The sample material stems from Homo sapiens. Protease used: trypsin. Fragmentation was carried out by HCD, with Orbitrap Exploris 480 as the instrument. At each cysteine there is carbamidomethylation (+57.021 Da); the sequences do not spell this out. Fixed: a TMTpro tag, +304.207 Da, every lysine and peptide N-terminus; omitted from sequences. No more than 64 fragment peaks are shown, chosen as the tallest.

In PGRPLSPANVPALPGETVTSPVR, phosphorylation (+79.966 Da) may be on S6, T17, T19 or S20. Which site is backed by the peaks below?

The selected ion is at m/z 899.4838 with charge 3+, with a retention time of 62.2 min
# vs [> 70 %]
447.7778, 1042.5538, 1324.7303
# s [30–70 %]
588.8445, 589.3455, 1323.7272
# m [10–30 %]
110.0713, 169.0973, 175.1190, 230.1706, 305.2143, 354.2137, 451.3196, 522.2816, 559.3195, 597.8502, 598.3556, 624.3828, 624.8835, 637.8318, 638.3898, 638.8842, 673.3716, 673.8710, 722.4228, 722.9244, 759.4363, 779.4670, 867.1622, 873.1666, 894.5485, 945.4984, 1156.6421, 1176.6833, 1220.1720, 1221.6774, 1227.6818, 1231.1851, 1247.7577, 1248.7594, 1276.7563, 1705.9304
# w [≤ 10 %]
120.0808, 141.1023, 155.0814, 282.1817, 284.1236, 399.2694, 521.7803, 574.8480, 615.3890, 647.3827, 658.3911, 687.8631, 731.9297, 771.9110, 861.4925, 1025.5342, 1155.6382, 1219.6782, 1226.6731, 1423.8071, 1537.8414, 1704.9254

PGRPLS[+79.9663]PANVPALPGETVTSPVR, with S6 as the site. Ion evidence (b9^2+ at 637.8318, y10 at 1042.5538 and y13 at 1323.7272) fits S6, not T17. The ions b9^2+ at 637.8318, y10 at 1042.5538 and y13 at 1323.7272 fit S6 and not T19. Ion(s) b9^2+ at 637.8318, y10 at 1042.5538 and y13 at 1323.7272: match for S6, no match for S20.

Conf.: confident
Peak labels: y10 = 1042.5538, y13 isotope = 1324.7303, b6-H3PO4^2+ = 447.7778, y13 = 1323.7272, b9-H3PO4^2+ isotope = 589.3455, b9-H3PO4^2+ = 588.8445, int(PA) = 169.0973, b9^2+ = 637.8318, y9 = 945.4984, b6-H3PO4 = 894.5485, y7 = 759.4363, b12-H3PO4^2+ = 722.4228, y1 = 175.1190, tag ion = 305.2143, y12 isotope = 1227.6818, b9-H3PO4 = 1176.6833, y10^2+ isotope = 522.2816, y5 = 559.3195, y3-NH3 = 354.2137, y11 isotope = 1156.6421, y11 = 1155.6382, y12 = 1226.6731, y10^2+ = 521.7803, b3 = 615.3890, y17 = 1704.9254, int(PA-CO) = 141.1023, y6 = 658.3911, int(PAL) = 282.1817, int(PG) = 155.0814, int(PGE) = 284.1236, y10-NH3 = 1025.5342